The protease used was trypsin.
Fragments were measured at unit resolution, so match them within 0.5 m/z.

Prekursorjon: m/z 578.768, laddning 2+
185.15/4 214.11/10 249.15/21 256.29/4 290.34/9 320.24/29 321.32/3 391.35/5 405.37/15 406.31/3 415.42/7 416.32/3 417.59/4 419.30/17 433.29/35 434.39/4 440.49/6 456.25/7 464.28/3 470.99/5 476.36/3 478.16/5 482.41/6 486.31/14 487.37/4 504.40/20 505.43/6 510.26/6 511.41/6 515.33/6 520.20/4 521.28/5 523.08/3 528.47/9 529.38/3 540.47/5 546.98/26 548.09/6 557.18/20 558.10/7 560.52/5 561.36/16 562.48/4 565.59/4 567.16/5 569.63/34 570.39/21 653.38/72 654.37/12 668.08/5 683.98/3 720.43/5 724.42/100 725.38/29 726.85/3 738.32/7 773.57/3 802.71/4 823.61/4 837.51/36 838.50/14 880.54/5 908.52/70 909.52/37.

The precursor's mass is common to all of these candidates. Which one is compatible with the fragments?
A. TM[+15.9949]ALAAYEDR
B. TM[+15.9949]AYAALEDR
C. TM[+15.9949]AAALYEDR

A.

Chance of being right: 99%
Assigned peaks:
y6+ 724.42
y5+ 653.38
y8+ 908.52
y8+ iso1 909.52
y7+ 837.51
b4+ 433.29
p-H2O++ 569.63
b3+ 320.24
y6+ iso1 725.38
b2+ 249.15
b5+ 504.40
y3+ 419.30
a4+ 405.37
y7+ iso1 838.50
b5-H2O+ 486.31
y5+ iso1 654.37
y9++ 528.47
y2+ 290.34
b4-H2O+ 415.42
b5+ iso1 505.43
b7-H2O+ 720.43
b4+ iso1 434.39
b5-H2O+ iso1 487.37
a5+ 476.36